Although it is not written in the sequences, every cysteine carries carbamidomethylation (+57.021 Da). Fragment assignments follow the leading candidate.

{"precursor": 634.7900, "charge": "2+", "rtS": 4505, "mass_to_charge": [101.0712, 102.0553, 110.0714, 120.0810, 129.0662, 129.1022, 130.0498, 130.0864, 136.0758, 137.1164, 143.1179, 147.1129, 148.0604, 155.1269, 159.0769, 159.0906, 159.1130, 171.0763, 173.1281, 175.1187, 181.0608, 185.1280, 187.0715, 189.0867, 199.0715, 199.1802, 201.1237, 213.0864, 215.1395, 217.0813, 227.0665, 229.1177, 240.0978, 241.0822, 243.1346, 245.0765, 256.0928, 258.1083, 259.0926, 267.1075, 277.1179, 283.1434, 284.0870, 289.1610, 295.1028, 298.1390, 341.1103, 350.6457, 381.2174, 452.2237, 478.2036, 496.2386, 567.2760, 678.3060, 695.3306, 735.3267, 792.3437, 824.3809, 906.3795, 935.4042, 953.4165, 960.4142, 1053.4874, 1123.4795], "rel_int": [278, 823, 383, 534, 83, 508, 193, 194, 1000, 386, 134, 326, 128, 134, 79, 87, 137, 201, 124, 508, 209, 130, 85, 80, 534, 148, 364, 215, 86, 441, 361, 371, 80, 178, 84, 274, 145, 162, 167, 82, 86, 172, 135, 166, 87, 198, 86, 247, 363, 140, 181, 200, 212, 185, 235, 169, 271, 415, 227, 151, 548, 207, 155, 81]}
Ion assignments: 147.1129 (y1) | 381.2174 (y3) | 496.2386 (y4) | 567.2760 (y5) | 695.3306 (y6) | 824.3809 (y7) | 953.4165 (y8) | 217.0813 (b2) | 129.1022 (y1-H2O) | 130.0864 (y1-NH3) | 678.3060 (y6-NH3) | 935.4042 (y8-H2O) | 199.0715 (b2-H2O) | 298.1390 (b3-H2O) | 102.0553 (a1) | 189.0867 (a2) | 101.0712 (imm Q) | 120.0810 (imm F)
Candidate: ESVEQ[Deamidated]QADSFK (confidence 98%)
PTMs: deamidation on Q5
Elemental formula: C53H81N13O23
Calculated mass: 1267.5568 Da
Error: +6.8 ppm
Bond coverage: 8 of 10
From protein: Dynamin-like GTPase OPA1, mitochondrial (OPA1, O60313)
Protein positions: 558-568
Protein's organism: Homo sapiens
Neutral mass: 1267.565 Da

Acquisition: Sample species: Homo sapiens. Sample details: material: formalin-fixed paraffin-embedded tumor tissue; clinical group: diffuse large B-cell lymphoma; mixed: patient tumor and super-SILAC cell line standard; extract: tryptic peptides, strong anion exchange fractionation. Enzyme used for proteolysis: trypsin. The data were collected using HCD fragmentation.